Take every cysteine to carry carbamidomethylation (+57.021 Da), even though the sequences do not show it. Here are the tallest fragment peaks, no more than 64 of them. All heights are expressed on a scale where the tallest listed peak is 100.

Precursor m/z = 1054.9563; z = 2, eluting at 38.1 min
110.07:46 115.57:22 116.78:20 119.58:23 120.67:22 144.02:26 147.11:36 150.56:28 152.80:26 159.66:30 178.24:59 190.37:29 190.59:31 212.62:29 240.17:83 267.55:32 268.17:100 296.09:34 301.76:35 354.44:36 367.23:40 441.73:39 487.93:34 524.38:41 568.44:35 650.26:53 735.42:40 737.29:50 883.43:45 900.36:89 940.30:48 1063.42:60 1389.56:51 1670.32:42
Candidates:
1. [Delta:H(2)C(2)]-QLVEHSYYYYSGDDESK	90%
Modifications: an acetaldehyde adduct on the N-terminus
Calculated mass: 2107.9011 Da
Bond coverage: 9 of 16
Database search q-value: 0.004
From protein: Uncharacterized protein (CUB97_08005, A0A2D3M5J7)
Position in protein: 537-553
Measured neutral mass: 2107.898 Da
Order not shown by the fragments: Q1-L2, E4-S6, G12-S16
Interpreted peaks:
mz,ion
110.07,immonium H
147.11,y1
240.17,a2
268.17,b2
367.23,b3
650.26,y6
737.29,y7
883.43,b7
900.36,y8
1063.42,y9
1389.56,y11

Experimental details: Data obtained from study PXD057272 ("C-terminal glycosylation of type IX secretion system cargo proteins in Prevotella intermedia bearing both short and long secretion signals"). Biological source: Prevotella intermedia ATCC 25611 = DSM 20706. Conditions of this sample: strain: ATCC 25611; medium: brain-heart infusion and tryptic soy broth with hemin, vitamin K and cysteine; time: 24 h growth. Digestion was done with trypsin. The measurements were made on Orbitrap Fusion Lumos.